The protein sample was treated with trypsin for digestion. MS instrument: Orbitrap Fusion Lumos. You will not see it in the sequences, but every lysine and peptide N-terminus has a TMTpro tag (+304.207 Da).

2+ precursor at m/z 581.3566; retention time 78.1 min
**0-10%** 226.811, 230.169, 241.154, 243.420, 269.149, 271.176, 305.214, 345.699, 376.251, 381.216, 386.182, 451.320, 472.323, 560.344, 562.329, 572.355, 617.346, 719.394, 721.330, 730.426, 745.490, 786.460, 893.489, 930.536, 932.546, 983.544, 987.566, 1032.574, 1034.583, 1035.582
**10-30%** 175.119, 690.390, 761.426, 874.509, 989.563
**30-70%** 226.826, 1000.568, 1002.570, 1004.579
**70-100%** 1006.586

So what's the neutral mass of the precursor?
It comes to 1160.699 Da, via (m/z − 1.00728) × 2.

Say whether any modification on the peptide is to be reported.
No reportable modification.

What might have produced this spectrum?
AWQALLR
Assignment confidence: near certain, 99%

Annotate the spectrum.
175.119 y(1) | 271.176 y(2)-NH3 | 305.214 cleaved tag | 376.251 b(1) | 472.323 y(4) | 562.329 b(2) | 572.355 precursor-H2O^2 | 690.390 b(3) | 761.426 b(4) | 786.460 y(6) | 874.509 b(5)

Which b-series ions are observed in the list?
b1, b2, b3, b4 and b5.

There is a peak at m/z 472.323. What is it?
The ion y(4) accounts for m/z 472.323: the last 4 residues (ALLR), charge 1+.